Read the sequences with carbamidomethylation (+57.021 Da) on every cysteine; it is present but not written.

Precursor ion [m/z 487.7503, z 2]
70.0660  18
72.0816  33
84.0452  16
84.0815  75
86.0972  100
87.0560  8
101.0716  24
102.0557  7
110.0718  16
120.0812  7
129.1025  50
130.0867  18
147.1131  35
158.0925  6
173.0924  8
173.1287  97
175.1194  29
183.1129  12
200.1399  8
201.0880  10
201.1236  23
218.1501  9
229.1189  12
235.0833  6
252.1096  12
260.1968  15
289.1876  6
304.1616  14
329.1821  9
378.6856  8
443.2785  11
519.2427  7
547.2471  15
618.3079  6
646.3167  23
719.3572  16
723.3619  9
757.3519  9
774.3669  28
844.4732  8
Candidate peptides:
#1 SIQVNEER	99%
Modifications: none
Calculated monoisotopic mass: 973.4829 Da
Precursor error: +3.3 ppm
Matched intensity: 56%
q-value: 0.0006
Order taken from the database: S1-I2, N5-E6
Explained peaks: imm(L/I) at 86.0972 | a2 at 173.1287 | imm(V) at 72.0816 | y1 at 175.1194 | y6 at 774.3669 | imm(Q) at 101.0716 | b2 at 201.1236 | y5 at 646.3167 | imm(E-H2O) at 84.0452 | y4 at 547.2471 | y2 at 304.1616 | b2-H2O at 183.1129 | b3 at 329.1821 | y6-NH3 at 757.3519 | imm(N) at 87.0560 | y6-H2O++ at 378.6856 | imm(E) at 102.0557 | y1-NH3 at 158.0925

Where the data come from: The runs appear to be proteomic (1 µg total) injections of what may be sand samples, possibly extracted with acetic acid. They fall into two groups (e1 and e2) with three runs each. Protease for the digest: trypsin. The method of fragmentation was HCD.